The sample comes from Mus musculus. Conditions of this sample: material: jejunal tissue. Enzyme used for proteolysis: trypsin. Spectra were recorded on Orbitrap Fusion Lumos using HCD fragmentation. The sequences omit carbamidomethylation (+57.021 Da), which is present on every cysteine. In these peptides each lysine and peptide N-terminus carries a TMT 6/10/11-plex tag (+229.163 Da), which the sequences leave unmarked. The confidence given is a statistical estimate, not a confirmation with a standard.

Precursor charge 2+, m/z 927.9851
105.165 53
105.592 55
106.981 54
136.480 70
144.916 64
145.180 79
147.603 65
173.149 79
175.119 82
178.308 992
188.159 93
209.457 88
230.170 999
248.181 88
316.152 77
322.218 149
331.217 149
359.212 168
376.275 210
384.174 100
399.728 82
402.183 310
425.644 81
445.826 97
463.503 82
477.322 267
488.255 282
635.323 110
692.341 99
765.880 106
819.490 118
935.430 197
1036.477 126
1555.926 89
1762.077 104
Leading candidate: EEFGNETWGVTK 0.99
Molecular formula: C78[13C]8H129N17[15N]2O26; Monoisotopic mass: 1853.9565 Da; Precursor mass error: -0.5 ppm; Explained intensity: 46%; Bond coverage: 8 of 11; Organism: Mus musculus; Termini: one end was not made by the enzyme
Ion assignments:
intact tag: 230.17
b2: 488.26
y2: 477.32
y1: 376.28
b6: 935.43
b1: 359.21
a1: 331.22
b7: 1036.48
y5: 819.49
b3: 635.32
b4: 692.34